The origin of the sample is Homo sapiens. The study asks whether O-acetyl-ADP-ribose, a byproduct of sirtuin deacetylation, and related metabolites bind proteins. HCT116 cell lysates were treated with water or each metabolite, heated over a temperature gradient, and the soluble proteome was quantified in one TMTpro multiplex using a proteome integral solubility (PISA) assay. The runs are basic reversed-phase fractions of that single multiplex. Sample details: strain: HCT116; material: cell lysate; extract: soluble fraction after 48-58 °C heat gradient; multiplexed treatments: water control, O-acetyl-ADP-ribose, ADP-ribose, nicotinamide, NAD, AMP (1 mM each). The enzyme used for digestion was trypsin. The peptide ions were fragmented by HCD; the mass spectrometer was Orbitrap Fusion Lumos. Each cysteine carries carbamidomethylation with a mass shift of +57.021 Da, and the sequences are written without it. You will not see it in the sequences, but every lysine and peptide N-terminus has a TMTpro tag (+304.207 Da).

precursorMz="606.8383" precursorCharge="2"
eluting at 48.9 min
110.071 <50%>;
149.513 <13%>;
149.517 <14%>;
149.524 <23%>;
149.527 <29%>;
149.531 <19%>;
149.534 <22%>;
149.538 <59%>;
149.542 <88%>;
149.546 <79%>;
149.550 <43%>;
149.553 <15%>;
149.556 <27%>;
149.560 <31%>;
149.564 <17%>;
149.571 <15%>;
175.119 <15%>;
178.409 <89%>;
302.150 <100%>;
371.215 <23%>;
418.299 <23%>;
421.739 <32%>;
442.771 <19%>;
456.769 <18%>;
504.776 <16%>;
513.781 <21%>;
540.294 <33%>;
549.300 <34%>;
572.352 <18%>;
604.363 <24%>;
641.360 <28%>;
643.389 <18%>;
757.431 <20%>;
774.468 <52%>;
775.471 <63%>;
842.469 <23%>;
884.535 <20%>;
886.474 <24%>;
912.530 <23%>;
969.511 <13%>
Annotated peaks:
302.150,y2
418.299,b1
774.468,b4
757.431,b4-NH3
110.071,imm H
Proposed peptide: LLQDHPW (prob. 0.90)
Precursor error: -0.2 ppm; Share of listed intensity explained: 19%; Cleavages seen: 3 of 6; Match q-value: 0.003; Protein: ATP-citrate synthase (ACLY, P53396); Residues: 43-49; Organism: Homo sapiens; Observed mass: 1211.662 Da; Peptide ends: one end was not made by the enzyme; Residues whose order the peaks leave open: L2-D4, P6-W7